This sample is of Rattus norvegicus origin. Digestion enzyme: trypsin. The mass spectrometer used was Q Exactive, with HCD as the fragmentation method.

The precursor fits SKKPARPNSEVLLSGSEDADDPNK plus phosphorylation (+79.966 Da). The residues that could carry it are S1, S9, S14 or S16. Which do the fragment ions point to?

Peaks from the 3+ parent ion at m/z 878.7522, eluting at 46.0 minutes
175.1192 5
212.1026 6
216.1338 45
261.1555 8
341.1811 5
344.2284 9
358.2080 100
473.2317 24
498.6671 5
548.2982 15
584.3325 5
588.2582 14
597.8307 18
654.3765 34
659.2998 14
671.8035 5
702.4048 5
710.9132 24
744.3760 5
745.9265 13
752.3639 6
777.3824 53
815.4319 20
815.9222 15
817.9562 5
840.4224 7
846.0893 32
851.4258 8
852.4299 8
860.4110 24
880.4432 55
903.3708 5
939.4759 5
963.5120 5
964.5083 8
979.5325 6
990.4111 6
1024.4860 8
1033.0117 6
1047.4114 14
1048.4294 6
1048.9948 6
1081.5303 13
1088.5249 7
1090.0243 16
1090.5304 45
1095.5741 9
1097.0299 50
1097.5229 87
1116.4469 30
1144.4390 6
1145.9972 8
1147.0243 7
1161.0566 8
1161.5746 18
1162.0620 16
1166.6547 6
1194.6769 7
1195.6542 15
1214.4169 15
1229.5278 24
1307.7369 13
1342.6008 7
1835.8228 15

It is on S14, making the peptide SKKPARPNSEVLLS[Phospho]GSEDADDPNK. A fit to y9 at 990.4111 and y10 at 1047.4114 is obtained with S14 and not with S16. A fit to b11(2+) at 597.8307, b12(2+) at 654.3765 and b13(2+) at 710.9132 is obtained with S14 and not with S9. Take b2 at 216.1338, b12(2+) at 654.3765 and b13(2+) at 710.9132: this evidence fits S14 and not S1.

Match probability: 85%
Other contenders: SKKPARPNSEVLLSGS[Phospho]EDADDPNK (10%)
Annotated peaks (first sequence): 212.10 is internal-PN; 216.13 is b2; 261.16 is y2; 341.18 is y3-17; 344.23 is b3; 358.21 is y3; 473.23 is y4; 548.30 is b10(2+); 588.26 is y5; 597.83 is b11(2+); 654.38 is b12(2+); 659.30 is y6; 671.80 is y13-98(2+); 702.40 is b13-17(2+); 710.91 is b13(2+); 846.09 is p-98(3+); 903.37 is y8; 939.48 is b18-98(2+); 990.41 is y9; 1047.41 is y10; 1081.53 is b20(2+); 1090.02 is b21-98(2+); 1095.57 is b10; 1097.03 is y21-98(2+); 1097.52 is y21-98(2+) iso1; 1116.45 is y11-98; 1146.00 is y21(2+); 1161.06 is y22-98(2+); 1166.65 is a11; 1194.68 is b11; 1214.42 is y11; 1229.53 is y12-98; 1307.74 is b12; 1342.60 is y13-98